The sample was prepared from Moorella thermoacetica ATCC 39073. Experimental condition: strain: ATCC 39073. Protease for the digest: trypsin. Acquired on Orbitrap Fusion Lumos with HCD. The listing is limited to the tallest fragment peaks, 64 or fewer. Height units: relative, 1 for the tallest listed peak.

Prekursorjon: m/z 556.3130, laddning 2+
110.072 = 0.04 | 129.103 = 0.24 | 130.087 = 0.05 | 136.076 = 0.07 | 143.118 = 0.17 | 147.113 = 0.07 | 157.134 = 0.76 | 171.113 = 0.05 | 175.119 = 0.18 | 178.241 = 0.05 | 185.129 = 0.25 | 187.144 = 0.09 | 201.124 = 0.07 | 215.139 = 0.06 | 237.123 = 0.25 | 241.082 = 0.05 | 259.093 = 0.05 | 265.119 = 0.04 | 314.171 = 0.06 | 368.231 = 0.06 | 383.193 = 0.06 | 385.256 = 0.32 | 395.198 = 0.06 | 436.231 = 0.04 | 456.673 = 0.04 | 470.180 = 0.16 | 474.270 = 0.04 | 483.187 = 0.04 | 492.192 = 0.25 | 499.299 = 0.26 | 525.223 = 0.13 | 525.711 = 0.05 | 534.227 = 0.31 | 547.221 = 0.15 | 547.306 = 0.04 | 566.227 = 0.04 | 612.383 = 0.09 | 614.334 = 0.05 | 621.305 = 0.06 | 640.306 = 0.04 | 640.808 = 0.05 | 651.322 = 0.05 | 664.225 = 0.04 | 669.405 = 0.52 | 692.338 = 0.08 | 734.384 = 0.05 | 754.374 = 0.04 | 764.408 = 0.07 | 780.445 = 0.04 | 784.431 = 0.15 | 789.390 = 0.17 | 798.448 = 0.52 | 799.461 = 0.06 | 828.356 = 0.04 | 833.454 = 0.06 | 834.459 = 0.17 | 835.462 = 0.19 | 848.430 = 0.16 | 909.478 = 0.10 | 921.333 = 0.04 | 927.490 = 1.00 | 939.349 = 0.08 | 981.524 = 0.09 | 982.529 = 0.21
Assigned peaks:
- y1, 175.119
- y3, 385.256
- y4, 499.299
- y5, 612.383
- y6, 669.405
- y7, 798.448
- y8, 927.490
- b2, 185.129
- b3, 314.171
- y3-NH3, 368.231
- y7-H2O, 780.445
- y8-H2O, 909.478
- a2, 157.134
- prec-H2O++, 547.306
- int GL-CO, 143.118
- int GL, 171.113
- int EE-H2O, 241.082
- int EE, 259.093
Peptide call: AIEEGLNPIR (confidence 90%)
Modified residues: none
Theoretical neutral mass: 1110.6033 Da
Mass error: +7.3 ppm
Bonds covered: 7 of 9
Residues the ladder does not order: A1-I2, P8-I9
Probable second peptide in the scan: TYNLM[+15.9949]IGER (2+, m/z 556.77): b2 265.119, y4 474.270, y5 621.305, y6 734.384, y7 848.430